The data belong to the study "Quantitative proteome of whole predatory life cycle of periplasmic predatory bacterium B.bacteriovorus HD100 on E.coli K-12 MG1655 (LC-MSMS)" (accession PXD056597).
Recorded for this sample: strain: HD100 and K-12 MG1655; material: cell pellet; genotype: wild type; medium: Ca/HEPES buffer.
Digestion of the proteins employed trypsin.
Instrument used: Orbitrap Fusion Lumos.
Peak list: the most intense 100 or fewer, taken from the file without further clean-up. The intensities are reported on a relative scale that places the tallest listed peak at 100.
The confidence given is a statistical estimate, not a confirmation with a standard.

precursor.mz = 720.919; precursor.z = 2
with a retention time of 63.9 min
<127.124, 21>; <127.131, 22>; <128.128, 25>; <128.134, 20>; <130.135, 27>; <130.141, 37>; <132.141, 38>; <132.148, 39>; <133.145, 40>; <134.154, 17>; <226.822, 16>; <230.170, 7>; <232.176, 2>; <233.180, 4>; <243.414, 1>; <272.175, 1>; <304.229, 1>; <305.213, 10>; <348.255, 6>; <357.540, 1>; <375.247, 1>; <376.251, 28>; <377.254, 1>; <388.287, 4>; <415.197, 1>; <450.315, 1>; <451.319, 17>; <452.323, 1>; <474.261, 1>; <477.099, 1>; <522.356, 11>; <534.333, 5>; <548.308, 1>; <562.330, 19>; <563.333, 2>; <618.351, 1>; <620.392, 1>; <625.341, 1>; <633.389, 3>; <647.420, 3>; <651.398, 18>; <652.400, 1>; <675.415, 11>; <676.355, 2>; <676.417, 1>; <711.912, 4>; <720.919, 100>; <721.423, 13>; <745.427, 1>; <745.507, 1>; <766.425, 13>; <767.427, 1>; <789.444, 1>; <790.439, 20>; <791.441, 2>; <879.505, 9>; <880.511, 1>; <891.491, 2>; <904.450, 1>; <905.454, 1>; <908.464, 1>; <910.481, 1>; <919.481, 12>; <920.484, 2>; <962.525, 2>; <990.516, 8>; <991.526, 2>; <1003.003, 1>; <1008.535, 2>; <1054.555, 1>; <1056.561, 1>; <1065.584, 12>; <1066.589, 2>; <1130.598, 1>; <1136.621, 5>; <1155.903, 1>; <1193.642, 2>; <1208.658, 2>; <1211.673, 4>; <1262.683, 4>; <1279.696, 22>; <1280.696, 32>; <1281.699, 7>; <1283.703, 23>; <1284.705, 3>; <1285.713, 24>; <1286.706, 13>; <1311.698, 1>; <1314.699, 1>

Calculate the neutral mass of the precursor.
1439.823 Da, obtained as 2 × (m/z − 1.00728).

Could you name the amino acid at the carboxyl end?
Lysine, K.

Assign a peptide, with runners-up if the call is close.
1. [TMTpro]-AWIDEAK[TMTpro]: very high, 99%

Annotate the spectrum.
127.124 reporter, 127.131 reporter, 128.128 reporter, 128.134 reporter, 130.135 reporter, 130.141 reporter, 132.141 reporter, 132.148 reporter, 133.145 reporter, 134.154 reporter, 305.213 tag ion, 348.255 a1+, 376.251 b1+, 377.254 b1+ M+1, 415.197 int WID, 451.319 y1+, 452.323 y1+ M+1, 522.356 y2+, 534.333 a2+, 562.330 b2+, 563.333 b2+ M+1, 633.389 y3-H2O+, 647.420 a3+, 651.398 y3+, 652.400 y3+ M+1, 675.415 b3+, 676.417 b3+ M+1, 711.912 parent-H2O++, 720.919 parent++, 721.423 parent++ M+1, 766.425 y4+, 767.427 y4+ M+1, 790.439 b4+, 791.441 b4+ M+1, 879.505 y5+, 880.511 y5+ M+1, 891.491 a5+, 919.481 b5+, 920.484 b5+ M+1, 962.525 a6+, 990.516 b6+, 991.526 b6+ M+1, 1065.584 y6+, 1066.589 y6+ M+1